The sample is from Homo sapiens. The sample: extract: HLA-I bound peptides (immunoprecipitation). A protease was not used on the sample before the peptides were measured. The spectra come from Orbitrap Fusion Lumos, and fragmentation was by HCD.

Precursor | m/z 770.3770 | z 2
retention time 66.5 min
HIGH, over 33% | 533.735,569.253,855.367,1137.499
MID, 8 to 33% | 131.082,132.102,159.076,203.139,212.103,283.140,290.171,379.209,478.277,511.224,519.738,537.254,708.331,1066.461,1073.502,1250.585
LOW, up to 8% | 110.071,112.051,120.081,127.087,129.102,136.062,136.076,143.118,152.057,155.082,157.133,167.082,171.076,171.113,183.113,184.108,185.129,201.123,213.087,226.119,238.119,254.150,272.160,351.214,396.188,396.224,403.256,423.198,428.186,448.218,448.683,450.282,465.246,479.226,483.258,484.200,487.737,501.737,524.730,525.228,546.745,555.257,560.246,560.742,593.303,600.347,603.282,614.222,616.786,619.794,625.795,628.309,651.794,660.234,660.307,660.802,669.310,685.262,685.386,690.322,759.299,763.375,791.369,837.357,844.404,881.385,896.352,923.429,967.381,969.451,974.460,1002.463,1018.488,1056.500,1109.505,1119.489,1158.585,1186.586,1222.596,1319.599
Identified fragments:
132.10 y1 +L
203.14 y2 +A
290.17 y3 +S
403.26 y4 +L
685.39 y7 +PNA
171.11 b2 +AV
379.21 b4 +AH
478.28 b5 +V
593.30 b6 +D
708.33 b7 +D
855.37 b8 +M(ox)
428.19 b8++
1066.46 b10 +PN
533.74 b10++
1137.50 b11 +A
569.25 b11++
1250.59 b12 +L
625.80 b12++
669.31 b13++ +S
185.13 y2-H2O
272.16 y3-H2O
690.32 b7-H2O
791.37 b8-CH4SO
837.36 b8-H2O
1002.46 b10-CH4SO
524.73 b10-H2O++
1073.50 b11-CH4SO
1119.49 b11-H2O
560.25 b11-H2O++
560.74 b11-NH3++
1186.59 b12-CH4SO
616.79 b12-H2O++
1319.60 b13-H2O
660.31 b13-H2O++
660.80 b13-NH3++
143.12 a2
351.21 a4
450.28 a5
1109.51 a11
1222.60 a12
131.08 SA-CO internal
159.08 SA internal
183.11 LS-H2O internal
184.11 PN-CO internal
201.12 LS internal
212.10 PN internal
283.14 PNA internal
396.22 PNAL internal
423.20 AHVD internal
483.26 PNALS internal
110.07 imm H
525.23 b10-H2O++ isotope
Candidates:
  AVAHVDDM(ox)PNALSAL: 0.99
Elemental formula: C65H106N18O23S; Observed mass: 1538.739 Da